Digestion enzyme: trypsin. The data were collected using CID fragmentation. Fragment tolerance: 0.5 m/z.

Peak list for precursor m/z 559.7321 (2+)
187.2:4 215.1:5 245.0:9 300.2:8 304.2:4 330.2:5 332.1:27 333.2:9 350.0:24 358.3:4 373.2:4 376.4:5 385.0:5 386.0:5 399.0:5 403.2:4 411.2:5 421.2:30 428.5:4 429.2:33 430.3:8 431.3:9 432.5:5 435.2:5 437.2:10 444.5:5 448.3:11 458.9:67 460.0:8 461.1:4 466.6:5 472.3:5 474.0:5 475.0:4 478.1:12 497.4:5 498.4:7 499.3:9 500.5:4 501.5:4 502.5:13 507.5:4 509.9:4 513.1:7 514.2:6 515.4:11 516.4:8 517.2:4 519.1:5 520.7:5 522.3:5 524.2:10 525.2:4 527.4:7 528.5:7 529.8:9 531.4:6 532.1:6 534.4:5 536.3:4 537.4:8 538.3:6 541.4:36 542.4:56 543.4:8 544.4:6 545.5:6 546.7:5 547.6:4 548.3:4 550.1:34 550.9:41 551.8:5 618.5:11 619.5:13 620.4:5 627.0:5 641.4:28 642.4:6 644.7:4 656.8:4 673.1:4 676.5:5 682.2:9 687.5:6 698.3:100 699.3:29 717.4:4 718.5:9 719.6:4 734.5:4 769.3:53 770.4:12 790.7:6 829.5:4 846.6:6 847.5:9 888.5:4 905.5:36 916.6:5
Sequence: DSFAGGM[Oxidation]FDR
P(correct): 0.99
PTMs: oxidation on M7; Monoisotopic mass: 1117.4499 Da; Precursor error: -0.2 ppm; Explained intensity: 42%; Bonds covered: 6 of 9; Protein match: Raffinose/stachyose/melibiose transport system substrate-binding protein (SAMN02745229_02841, A0A1M5ZZ36); Residues: 163-172; Organism: Butyrivibrio fibrisolvens; Residues the ladder does not order: G6-M7, F8-R10
Matched peaks:
698.3 → y6
458.9 → y8++
769.3 → y7
550.9 → parent-H2O++
421.2 → b4
699.3 → y6 iso1
641.4 → y5
332.1 → b3-H2O
350.0 → b3 or y6++
502.5 → y9++
770.4 → y7 iso1
478.1 → b5
437.2 → y3
682.2 → b7
642.4 → y5 iso1
403.2 → b4-H2O
517.2 → b6-H2O